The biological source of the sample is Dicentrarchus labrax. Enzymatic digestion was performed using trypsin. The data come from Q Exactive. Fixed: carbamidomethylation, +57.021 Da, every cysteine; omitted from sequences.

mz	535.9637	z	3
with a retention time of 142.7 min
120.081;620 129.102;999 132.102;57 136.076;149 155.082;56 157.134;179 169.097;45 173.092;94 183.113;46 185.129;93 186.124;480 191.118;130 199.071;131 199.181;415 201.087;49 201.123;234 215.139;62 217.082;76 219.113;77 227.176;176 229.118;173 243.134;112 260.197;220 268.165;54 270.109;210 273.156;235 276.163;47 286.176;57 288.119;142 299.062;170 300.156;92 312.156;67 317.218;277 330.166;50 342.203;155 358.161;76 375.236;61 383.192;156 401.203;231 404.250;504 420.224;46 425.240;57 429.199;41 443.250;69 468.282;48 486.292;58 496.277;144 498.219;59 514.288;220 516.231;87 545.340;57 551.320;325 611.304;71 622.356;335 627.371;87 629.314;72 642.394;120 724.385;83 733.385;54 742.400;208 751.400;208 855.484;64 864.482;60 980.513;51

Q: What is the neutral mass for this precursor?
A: The calculation (m/z − 1.00728) × 3 returns 1604.869 Da.

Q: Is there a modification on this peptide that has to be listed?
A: No, there is none to report.

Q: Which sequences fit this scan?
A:
#1 LLDTALDLEAFSGKL | confident

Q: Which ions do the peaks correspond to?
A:
| m/z | ion |
|---|---|
| 120.081 | imm(F) |
| 132.102 | y1 |
| 155.082 | internal TA-H2O |
| 157.134 | internal AL-CO |
| 173.092 | internal TA |
| 185.129 | internal AL |
| 186.124 | internal GK |
| 191.118 | internal AF-CO |
| 199.071 | internal DT-H2O |
| 199.181 | a2 |
| 201.087 | internal EA |
| 201.123 | internal LD-CO |
| 215.139 | internal LE-CO |
| 217.082 | internal DT |
| 219.113 | internal AF |
| 227.176 | b2 |
| 229.118 | internal LD |
| 243.134 | internal LE |
| 260.197 | y2 |
| 268.165 | internal TAL-H2O |
| 270.109 | internal DTA-H2O |
| 273.156 | internal SGK |
| 276.163 | y5++ |
| 286.176 | internal TAL |
| 288.119 | internal DTA |
| 300.156 | internal ALD |
| 312.156 | internal LDT-H2O |
| 317.218 | y3 |
| 330.166 | internal LDT |
| 342.203 | b3 |
| 358.161 | internal DLE |
| 401.203 | internal LDTA |
| 404.250 | y4 |
| 420.224 | internal FSGK |
| 425.240 | b4-H2O |
| 429.199 | internal DLEA |
| 443.250 | b4 |
| 486.292 | a5 |
| 496.277 | b5-H2O |
| 514.288 | b5 |
| 551.320 | y5 |
| 622.356 | y6 |
| 627.371 | b6 |
| 724.385 | b7-H2O |
| 733.385 | y7-H2O |
| 742.400 | b7 |
| 751.400 | y7 |
| 855.484 | b8 |
| 864.482 | y8 |